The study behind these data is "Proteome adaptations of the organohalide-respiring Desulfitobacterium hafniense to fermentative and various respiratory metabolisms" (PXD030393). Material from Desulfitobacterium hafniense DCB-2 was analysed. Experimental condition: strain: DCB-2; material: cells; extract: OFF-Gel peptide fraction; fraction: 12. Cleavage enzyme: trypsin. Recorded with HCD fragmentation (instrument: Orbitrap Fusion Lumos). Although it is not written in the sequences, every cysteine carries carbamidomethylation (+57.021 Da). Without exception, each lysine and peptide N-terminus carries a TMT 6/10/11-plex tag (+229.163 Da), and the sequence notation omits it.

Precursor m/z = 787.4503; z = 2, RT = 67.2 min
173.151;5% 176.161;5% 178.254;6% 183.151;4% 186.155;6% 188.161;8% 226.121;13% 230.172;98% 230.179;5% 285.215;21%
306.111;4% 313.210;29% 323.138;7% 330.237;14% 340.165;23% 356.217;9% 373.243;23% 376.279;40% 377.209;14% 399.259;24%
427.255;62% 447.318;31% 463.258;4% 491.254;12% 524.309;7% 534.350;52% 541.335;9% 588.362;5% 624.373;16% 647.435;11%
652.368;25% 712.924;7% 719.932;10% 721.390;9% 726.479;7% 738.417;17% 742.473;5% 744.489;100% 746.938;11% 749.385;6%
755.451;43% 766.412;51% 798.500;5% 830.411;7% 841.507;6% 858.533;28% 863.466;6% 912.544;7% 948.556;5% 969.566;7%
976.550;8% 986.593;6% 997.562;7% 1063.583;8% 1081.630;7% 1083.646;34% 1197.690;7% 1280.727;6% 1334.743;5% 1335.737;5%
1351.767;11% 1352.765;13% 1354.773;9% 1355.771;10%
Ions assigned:
y_1	376.28
y_2	447.32
y_3	534.35
y_4	647.44
y_5	744.49
y_6	858.53
y_7	986.59
y_8	1083.65
y_9	1197.69
b_1	377.21
b_2	491.25
b_5	830.41
y_5-H2O	726.48
y_6-NH3	841.51
y_7-NH3	969.57
b_2-CH4SO	427.26
b_3-CH4SO	524.31
b_4-CH4SO	652.37
b_5-CH4SO	766.41
b_6-CH4SO	863.47
b_7-CH4SO	976.55
b_8-CH4SO	1063.58
a_2	463.26
precursor-CH4SO++	755.45
int(NPQ)	340.17
whole tag	230.17
Peptide call: M(+15.99)NPQNPLSAK (99%)
Modifications: oxidation on M1
Formula: C62[13C]8H118N16[15N]2O20S
Intensity explained: 66%
Protein match: Ribosomal RNA small subunit methyltransferase H (rsmH, B8FT64)
Position in protein: 127-136
Organism: Desulfitobacterium hafniense